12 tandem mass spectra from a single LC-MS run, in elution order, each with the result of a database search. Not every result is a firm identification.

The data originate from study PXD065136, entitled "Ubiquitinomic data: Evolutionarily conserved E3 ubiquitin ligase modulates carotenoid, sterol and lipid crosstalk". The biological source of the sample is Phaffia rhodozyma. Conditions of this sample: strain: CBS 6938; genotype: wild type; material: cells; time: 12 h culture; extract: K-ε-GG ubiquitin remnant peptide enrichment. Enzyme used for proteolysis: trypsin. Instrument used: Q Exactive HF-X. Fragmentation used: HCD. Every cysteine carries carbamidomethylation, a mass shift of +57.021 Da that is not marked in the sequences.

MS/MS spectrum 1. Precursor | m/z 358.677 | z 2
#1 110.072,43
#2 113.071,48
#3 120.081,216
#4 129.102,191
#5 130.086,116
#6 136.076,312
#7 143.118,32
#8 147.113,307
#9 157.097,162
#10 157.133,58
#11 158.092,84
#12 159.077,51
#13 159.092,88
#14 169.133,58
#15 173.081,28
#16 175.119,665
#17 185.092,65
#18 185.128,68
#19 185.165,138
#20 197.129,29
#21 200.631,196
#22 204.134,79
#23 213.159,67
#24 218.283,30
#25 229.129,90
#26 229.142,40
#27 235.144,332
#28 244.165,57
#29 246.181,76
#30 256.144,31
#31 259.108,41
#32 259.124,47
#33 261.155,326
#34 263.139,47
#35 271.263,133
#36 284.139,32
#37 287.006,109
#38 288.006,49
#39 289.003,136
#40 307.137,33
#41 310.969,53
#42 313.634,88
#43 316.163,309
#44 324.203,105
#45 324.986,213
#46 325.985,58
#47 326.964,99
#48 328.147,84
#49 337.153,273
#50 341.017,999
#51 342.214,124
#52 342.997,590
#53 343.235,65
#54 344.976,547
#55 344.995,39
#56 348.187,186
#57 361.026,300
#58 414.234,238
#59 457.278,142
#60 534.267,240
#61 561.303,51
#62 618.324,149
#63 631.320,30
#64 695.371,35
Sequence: no reliable match

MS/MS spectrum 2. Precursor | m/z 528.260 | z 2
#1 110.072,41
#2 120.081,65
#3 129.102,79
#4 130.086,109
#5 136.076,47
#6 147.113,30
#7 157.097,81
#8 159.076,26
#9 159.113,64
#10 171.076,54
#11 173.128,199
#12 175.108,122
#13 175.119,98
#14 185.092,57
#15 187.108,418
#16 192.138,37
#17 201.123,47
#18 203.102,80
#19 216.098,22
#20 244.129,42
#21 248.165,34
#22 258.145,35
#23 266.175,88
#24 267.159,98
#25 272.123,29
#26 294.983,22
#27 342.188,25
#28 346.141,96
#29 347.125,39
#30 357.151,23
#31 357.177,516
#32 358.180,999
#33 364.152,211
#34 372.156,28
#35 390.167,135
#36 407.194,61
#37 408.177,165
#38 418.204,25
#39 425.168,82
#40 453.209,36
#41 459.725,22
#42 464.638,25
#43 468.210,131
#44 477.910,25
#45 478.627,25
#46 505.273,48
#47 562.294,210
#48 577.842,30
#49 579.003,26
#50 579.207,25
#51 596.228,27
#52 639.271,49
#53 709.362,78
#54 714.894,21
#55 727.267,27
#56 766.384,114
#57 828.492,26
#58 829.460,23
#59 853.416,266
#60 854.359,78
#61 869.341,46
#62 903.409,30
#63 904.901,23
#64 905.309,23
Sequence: TTSGFGGSSVR (confidence 98%)
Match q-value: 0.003
Species: Phaffia rhodozyma
Labelled peaks:
* 175.119 = y1
* 505.273 = y5
* 562.294 = y6
* 709.362 = y7
* 766.384 = y8
* 853.416 = y9
* 203.102 = b2
* 418.204 = y9-H2O 2+
* 185.092 = b2-H2O
* 272.123 = b3-H2O
* 175.108 = a2
* 120.081 = immonium F

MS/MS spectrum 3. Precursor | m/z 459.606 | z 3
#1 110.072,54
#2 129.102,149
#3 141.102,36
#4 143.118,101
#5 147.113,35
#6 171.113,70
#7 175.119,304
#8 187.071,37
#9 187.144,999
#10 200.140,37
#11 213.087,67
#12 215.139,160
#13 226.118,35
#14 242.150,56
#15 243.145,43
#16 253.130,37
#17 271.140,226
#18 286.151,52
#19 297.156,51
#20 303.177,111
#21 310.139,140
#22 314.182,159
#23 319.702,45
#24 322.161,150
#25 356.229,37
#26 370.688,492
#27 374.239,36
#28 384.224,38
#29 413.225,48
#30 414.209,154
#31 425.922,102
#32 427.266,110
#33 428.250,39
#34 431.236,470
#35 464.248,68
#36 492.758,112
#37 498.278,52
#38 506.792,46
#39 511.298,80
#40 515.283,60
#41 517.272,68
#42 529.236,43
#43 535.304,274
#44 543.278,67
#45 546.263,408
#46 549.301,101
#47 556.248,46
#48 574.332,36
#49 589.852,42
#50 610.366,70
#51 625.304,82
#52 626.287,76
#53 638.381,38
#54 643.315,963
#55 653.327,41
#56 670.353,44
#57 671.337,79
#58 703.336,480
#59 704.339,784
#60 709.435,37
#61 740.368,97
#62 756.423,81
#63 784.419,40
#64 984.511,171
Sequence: TPGGK[+114.0429]LVVHNLK (confidence 85%)
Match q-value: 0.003
Species: Phaffia rhodozyma
Labelled peaks:
* 147.113 = y1
* 374.239 = y3
* 511.298 = y4
* 610.366 = y5
* 709.435 = y6
* 589.852 = y10 2+
* 638.381 = y11 2+
* 425.922 = y11 3+
* 384.224 = b7 2+
* 129.102 = y1-H2O
* 356.229 = y3-H2O
* 171.113 = a2
* 110.072 = immonium H

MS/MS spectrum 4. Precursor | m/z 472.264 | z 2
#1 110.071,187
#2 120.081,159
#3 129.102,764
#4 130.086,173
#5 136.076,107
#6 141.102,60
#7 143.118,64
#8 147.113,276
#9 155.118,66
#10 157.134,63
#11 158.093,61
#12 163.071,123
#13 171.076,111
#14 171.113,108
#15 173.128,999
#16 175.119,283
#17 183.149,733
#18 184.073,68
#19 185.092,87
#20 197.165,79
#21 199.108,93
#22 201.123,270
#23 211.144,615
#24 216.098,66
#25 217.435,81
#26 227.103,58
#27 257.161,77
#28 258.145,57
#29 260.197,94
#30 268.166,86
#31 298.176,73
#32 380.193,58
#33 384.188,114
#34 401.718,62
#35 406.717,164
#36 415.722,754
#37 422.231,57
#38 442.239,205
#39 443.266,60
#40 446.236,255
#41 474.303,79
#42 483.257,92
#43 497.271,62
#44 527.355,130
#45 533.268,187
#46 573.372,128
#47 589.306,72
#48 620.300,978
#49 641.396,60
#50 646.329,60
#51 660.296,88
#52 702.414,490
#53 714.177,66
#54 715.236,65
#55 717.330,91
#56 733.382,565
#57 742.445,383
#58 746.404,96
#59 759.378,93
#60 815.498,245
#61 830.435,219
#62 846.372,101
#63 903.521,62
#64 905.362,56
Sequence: LPLSSPSSR (confidence 95%)
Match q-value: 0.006
Species: Phaffia rhodozyma
Labelled peaks:
* 175.119 = y1
* 446.236 = y4
* 533.268 = y5
* 620.300 = y6
* 733.382 = y7
* 830.435 = y8
* 415.722 = y8 2+
* 211.144 = b2
* 158.093 = y1-NH3
* 406.717 = y8-H2O 2+
* 183.149 = a2
* 298.176 = int(PLS)

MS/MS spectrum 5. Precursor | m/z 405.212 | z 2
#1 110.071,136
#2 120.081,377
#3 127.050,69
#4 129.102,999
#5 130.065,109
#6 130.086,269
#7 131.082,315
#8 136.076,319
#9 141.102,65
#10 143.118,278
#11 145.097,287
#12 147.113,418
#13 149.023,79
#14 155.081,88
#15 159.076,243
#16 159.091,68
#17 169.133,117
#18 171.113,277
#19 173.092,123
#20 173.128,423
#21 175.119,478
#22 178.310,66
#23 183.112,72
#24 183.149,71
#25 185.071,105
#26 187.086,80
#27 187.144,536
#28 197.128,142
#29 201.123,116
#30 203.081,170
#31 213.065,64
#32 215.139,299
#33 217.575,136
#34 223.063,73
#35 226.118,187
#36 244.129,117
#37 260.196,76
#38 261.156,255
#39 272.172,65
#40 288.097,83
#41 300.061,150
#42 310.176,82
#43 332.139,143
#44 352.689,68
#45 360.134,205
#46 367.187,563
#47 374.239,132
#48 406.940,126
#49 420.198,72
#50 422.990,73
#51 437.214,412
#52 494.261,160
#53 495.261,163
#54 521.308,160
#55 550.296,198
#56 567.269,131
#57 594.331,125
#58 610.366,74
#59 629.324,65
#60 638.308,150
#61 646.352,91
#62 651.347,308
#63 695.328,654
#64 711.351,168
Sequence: SATLFDR (confidence 60%)
Labelled peaks:
* 175.119 = y1
* 437.214 = y3
* 550.296 = y4
* 651.347 = y5
* 159.076 = b2
* 352.689 = y6-H2O 2+
* 131.082 = a2
* 120.081 = immonium F

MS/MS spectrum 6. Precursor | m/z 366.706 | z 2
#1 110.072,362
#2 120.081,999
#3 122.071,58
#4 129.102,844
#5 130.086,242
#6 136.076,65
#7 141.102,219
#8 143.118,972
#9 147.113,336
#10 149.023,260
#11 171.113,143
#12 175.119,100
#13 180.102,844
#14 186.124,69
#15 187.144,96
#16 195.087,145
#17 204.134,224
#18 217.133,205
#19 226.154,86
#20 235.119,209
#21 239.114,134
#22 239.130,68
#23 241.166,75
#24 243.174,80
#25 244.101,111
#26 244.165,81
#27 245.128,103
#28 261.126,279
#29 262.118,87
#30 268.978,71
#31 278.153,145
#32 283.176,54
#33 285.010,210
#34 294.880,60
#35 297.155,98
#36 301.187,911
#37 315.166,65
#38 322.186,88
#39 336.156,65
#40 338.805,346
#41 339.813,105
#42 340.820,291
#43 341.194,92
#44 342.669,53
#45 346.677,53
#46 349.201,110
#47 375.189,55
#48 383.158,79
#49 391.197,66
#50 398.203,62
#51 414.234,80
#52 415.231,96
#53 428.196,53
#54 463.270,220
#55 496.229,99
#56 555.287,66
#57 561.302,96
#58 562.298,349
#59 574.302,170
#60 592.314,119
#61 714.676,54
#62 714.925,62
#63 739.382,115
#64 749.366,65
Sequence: GLFNPGK (confidence 85%)
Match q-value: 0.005
Species: Phaffia rhodozyma
Labelled peaks:
* 147.113 = y1
* 204.134 = y2
* 301.187 = y3
* 415.231 = y4
* 562.298 = y5
* 171.113 = b2
* 129.102 = y1-H2O
* 130.086 = y1-NH3
* 186.124 = y2-H2O
* 283.176 = y3-H2O
* 398.203 = y4-NH3
* 143.118 = a2
* 120.081 = immonium F

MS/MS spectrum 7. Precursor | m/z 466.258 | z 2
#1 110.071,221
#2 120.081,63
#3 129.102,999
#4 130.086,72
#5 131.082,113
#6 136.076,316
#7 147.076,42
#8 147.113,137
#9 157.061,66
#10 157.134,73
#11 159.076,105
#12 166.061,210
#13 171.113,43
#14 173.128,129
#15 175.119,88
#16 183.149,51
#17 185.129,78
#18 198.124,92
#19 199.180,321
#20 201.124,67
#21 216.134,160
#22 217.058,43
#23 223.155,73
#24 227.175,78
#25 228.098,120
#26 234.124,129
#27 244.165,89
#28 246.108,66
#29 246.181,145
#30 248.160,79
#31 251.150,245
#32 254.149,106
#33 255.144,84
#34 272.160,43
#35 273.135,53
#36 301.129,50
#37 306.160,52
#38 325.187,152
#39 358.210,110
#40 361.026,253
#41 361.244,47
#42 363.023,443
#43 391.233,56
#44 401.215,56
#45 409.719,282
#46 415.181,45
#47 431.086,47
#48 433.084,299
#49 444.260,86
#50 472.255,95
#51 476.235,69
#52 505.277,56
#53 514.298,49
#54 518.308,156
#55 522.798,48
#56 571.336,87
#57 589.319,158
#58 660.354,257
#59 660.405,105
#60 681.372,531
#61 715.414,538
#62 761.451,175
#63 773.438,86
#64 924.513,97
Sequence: ASLALDDVK (confidence 95%)
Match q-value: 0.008
Species: Phaffia rhodozyma
Labelled peaks:
* 147.113 = y1
* 246.181 = y2
* 476.235 = y4
* 589.319 = y5
* 660.354 = y6
* 773.438 = y7
* 159.076 = b2
* 272.160 = b3
* 129.102 = y1-H2O
* 130.086 = y1-NH3
* 254.149 = b3-H2O
* 325.187 = b4-H2O
* 131.082 = a2
* 244.165 = a3

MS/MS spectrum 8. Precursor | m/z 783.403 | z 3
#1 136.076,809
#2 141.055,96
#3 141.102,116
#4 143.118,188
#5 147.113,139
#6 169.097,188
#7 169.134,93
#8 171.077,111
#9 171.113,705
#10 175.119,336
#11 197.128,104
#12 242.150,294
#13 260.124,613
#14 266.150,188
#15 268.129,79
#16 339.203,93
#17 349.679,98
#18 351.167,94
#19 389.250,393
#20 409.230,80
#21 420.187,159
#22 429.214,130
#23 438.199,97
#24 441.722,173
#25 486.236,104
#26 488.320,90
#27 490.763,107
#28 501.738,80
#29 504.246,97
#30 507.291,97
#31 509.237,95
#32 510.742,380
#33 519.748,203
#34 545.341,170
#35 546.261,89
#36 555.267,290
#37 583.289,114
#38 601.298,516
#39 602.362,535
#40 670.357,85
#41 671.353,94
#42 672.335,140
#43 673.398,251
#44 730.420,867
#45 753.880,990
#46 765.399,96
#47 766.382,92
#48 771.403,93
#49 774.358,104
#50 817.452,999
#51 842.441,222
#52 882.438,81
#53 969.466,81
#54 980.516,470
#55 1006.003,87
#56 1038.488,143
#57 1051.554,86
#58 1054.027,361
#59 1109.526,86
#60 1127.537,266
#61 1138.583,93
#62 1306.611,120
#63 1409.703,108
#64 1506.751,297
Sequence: no peptide assigned

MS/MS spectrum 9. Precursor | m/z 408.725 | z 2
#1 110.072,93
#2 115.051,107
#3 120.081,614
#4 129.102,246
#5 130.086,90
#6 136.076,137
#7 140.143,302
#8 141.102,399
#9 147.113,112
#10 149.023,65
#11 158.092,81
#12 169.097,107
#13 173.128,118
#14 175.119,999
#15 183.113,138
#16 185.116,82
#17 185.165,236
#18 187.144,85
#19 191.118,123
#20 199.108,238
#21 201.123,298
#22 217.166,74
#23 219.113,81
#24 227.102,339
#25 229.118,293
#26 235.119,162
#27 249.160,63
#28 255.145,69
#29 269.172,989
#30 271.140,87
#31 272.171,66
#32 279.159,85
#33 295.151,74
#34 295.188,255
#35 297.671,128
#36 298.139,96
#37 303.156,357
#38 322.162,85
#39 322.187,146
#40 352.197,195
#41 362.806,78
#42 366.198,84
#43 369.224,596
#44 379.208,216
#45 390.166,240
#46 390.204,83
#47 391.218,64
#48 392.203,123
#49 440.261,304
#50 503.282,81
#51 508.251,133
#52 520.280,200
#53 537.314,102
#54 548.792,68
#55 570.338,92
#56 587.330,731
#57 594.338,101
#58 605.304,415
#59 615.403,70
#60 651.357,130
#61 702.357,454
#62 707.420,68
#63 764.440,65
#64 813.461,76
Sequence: none found

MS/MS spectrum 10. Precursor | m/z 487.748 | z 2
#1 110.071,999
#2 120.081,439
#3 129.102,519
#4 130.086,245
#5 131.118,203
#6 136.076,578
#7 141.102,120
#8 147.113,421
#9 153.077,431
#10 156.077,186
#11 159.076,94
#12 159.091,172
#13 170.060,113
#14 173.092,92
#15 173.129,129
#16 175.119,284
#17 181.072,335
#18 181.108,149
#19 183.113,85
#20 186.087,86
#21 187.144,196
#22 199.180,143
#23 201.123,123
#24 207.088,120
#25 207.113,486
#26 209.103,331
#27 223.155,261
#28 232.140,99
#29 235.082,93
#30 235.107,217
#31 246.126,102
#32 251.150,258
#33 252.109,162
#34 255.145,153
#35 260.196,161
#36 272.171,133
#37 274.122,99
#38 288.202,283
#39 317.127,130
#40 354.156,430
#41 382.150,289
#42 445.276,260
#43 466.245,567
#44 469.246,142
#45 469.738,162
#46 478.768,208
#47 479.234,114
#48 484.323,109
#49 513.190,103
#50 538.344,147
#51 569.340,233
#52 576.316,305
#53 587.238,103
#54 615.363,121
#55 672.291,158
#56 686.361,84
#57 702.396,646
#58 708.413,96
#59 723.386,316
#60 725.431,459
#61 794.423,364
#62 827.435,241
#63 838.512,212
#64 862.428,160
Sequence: no confident match

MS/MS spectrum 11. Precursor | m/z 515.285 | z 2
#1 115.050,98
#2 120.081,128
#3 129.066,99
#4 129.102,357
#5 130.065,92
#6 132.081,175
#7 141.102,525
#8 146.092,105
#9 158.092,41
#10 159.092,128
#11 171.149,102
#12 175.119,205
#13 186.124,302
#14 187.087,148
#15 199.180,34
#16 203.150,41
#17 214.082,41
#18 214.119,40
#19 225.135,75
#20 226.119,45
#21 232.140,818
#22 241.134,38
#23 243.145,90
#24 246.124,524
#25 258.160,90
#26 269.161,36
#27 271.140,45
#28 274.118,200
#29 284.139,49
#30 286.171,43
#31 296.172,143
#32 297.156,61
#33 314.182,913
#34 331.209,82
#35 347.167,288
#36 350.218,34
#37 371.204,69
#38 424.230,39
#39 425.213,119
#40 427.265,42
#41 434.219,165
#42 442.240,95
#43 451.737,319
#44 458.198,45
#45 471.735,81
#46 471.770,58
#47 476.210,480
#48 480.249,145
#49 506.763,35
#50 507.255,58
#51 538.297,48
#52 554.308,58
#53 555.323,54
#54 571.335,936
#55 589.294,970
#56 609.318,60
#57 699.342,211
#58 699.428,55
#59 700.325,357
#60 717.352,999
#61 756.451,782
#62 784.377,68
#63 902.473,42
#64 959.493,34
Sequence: SWGKPWLR (confidence 90%)
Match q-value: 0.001
Species: Phaffia rhodozyma
Labelled peaks:
* 175.119 = y1
* 571.335 = y4
* 286.171 = y4 2+
* 699.428 = y5
* 350.218 = y5 2+
* 756.451 = y6
* 471.770 = y7 2+
* 274.118 = b2
* 158.092 = y1-NH3
* 554.308 = y4-NH3
* 246.124 = a2
* 159.092 = immonium W

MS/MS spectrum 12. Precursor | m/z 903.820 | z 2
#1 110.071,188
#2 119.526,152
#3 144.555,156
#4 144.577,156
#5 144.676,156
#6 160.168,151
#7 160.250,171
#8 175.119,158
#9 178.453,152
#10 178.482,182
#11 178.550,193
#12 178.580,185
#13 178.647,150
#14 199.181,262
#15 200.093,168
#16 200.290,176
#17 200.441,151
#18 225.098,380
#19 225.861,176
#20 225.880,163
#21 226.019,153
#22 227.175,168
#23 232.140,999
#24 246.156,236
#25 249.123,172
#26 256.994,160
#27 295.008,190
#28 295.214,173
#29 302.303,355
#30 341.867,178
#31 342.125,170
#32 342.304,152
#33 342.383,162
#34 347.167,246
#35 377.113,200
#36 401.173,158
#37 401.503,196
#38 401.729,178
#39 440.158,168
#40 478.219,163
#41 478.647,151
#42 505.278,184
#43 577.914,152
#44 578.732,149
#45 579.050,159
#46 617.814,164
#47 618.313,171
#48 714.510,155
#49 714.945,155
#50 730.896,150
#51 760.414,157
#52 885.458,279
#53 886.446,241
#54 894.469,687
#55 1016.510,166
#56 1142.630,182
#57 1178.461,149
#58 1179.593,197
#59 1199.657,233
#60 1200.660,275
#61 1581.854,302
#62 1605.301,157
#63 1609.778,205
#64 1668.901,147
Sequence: not identified